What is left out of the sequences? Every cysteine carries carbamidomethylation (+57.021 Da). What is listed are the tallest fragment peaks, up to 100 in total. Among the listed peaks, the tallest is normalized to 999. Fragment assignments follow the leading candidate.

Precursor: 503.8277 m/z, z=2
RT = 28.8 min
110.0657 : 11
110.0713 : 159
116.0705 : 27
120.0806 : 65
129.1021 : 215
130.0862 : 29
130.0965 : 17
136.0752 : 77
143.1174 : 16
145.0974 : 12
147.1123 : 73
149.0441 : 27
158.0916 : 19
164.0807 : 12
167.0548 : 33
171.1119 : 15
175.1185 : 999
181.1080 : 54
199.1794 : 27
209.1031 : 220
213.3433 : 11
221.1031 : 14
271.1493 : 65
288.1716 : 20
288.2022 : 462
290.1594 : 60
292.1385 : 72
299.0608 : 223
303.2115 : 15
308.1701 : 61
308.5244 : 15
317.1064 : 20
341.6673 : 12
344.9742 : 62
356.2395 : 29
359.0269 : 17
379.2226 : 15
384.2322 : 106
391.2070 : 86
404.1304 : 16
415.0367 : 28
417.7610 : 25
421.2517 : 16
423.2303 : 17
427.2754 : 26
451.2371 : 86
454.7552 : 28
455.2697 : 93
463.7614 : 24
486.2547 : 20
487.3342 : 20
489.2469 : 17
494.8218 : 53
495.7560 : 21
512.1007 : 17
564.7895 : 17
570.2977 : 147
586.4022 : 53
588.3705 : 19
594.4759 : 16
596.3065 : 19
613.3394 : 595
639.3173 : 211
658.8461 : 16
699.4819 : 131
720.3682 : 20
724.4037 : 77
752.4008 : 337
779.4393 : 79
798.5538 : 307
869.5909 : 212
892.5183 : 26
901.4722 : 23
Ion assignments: 175.1185 (y1), 303.2115 (y2), 487.3342 (y4), 586.4022 (y5), 699.4819 (y6), 798.5538 (y7), 869.5909 (y8), 209.1031 (b2), 308.1701 (b3), 421.2517 (b4), 158.0916 (y1-NH3), 290.1594 (b3-H2O), 181.1080 (a2), 494.8218 (prec-H2O++), 110.0713 (imm(H))
Assignment: HAVLVALKR (0.99)
Mods: none
Formula: C46H83N15O10
Monoisotopic mass: 1005.6447 Da
Error: -3.9 ppm
Taxon: Homo sapiens

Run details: The biological material was derived from Homo sapiens. Fragmentation used: HCD.